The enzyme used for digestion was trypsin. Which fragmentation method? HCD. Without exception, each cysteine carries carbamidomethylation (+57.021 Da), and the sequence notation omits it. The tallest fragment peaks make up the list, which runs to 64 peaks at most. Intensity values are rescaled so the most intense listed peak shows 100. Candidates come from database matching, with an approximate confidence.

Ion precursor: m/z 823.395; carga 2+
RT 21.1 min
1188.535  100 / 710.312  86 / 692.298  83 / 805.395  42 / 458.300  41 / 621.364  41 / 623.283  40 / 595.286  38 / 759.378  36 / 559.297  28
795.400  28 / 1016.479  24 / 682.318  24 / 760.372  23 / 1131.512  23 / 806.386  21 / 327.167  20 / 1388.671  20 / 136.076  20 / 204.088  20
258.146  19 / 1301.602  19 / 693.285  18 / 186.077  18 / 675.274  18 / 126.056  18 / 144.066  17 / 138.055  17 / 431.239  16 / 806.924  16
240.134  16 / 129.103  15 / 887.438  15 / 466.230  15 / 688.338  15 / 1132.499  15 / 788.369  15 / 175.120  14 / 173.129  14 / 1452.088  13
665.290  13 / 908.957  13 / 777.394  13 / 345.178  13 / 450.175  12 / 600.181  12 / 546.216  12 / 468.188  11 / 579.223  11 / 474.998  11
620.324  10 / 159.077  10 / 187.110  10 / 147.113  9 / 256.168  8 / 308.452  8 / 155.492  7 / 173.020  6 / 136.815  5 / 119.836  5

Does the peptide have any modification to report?
No, none.

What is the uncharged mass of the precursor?
1644.775 Da [(m/z − 1.00728) × 2].

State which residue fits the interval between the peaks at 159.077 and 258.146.
Gap of 99.069 observed, consistent with residue mass 99.068 for valine (V).

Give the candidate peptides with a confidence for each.
ASVSLGDEQAEQQQR [secure, 99%]

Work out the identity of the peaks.
y1 175.120, y3 431.239, y4 559.297, y5 688.338, y6 759.378, y7 887.438, y8 1016.479, y9 1131.512, y10 1188.535, y11 1301.602, b2 159.077, b3 258.146, b4 345.178, b3-H2O 240.134, b4-H2O 327.167

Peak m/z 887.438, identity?
m/z 887.438 is y7: the last 7 residues (QAEQQQR), charge 1+.